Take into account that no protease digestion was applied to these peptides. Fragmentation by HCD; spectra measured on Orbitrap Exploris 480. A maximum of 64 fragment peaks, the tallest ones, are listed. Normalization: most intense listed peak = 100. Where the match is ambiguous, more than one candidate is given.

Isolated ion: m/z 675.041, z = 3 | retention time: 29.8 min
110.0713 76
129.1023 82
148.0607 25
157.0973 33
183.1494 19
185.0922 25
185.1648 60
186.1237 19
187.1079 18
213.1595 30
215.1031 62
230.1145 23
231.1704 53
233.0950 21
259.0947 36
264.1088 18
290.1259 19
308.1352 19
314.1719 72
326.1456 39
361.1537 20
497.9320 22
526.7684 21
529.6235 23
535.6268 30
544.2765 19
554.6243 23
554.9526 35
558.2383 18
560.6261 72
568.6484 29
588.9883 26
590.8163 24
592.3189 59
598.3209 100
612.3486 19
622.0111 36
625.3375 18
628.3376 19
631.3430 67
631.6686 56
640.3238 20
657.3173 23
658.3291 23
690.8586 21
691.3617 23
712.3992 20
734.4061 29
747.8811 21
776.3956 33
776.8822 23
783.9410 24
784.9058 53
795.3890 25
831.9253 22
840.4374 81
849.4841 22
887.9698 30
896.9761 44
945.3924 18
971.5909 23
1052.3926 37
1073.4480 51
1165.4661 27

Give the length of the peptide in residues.
Number of residues: 19.

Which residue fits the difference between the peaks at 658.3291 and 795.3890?
Gap: 137.0599 | Match: histidine (H) | Residue mass: 137.0589

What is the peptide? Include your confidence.
STHGKFHGTVKAENGKLVI [near certain]

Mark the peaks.
110.0713: immonium H
213.1595: y2-H2O
231.1704: y2
308.1352: b3-H2O
326.1456: b3
526.7684: b10++
590.8163: b11++
612.3486: y17+++
640.3238: b6-H2O
658.3291: b6
690.8586: b13++
691.3617: b13++ isotope
747.8811: b14++
776.3956: b15++
795.3890: b7
831.9253: b16-NH3++
840.4374: b16++
849.4841: y16++
887.9698: b17-H2O++
896.9761: b17++
971.5909: y9